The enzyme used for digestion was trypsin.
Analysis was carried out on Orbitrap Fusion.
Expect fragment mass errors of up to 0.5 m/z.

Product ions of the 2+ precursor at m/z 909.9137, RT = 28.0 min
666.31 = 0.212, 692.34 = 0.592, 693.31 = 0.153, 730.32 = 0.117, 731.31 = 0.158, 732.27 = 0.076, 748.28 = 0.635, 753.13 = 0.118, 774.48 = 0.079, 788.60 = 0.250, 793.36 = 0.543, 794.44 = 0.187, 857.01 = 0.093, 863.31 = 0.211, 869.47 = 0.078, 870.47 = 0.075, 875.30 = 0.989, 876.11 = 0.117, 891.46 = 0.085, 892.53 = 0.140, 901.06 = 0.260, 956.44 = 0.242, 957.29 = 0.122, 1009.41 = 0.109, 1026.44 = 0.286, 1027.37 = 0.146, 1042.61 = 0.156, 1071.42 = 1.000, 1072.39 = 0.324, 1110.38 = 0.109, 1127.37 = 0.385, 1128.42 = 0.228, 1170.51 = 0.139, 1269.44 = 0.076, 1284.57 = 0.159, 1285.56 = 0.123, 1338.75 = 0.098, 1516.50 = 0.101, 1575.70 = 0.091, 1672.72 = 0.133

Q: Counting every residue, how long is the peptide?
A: It contains 15 residues.

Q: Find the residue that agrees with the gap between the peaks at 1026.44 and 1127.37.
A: That is a gap of 100.93, so it matches threonine (T) (residue mass 101.05).

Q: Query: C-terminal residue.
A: That is lysine (K).

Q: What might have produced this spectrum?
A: DQYQNVDYTPYEGVK (secure)

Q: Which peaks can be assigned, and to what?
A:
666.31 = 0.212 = unknown, 692.34 = 0.592 = y6, 693.31 = 0.153 = y6 M+1, 730.32 = 0.117 = b6-H2O, 731.31 = 0.158 = b6-NH3, 732.27 = 0.076 = b6-NH3 M+1, 748.28 = 0.635 = b6, 753.13 = 0.118 = unknown, 774.48 = 0.079 = unknown, 788.60 = 0.250 = y13++, 793.36 = 0.543 = y7, 794.44 = 0.187 = y7 M+1, 857.01 = 0.093 = unknown, 863.31 = 0.211 = b7, 869.47 = 0.078 = unknown, 870.47 = 0.075 = unknown, 875.30 = 0.989 = unknown, 876.11 = 0.117 = unknown, 891.46 = 0.085 = unknown, 892.53 = 0.140 = unknown, 901.06 = 0.260 = precursor-H2O++, 956.44 = 0.242 = y8, 957.29 = 0.122 = y8 M+1, 1009.41 = 0.109 = b8-NH3, 1026.44 = 0.286 = b8, 1027.37 = 0.146 = b8 M+1, 1042.61 = 0.156 = unknown, 1071.42 = 1.000 = y9, 1072.39 = 0.324 = y9 M+1, 1110.38 = 0.109 = b9-NH3, 1127.37 = 0.385 = b9, 1128.42 = 0.228 = b9 M+1, 1170.51 = 0.139 = y10, 1269.44 = 0.076 = unknown, 1284.57 = 0.159 = y11, 1285.56 = 0.123 = y11 M+1, 1338.75 = 0.098 = unknown, 1516.50 = 0.101 = b12, 1575.70 = 0.091 = y13, 1672.72 = 0.133 = b14

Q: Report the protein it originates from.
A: Dihydropyrimidinase (hydA, A0ABT5UQ82), residues 407 to 421; it is shared, with other genes numbering 2.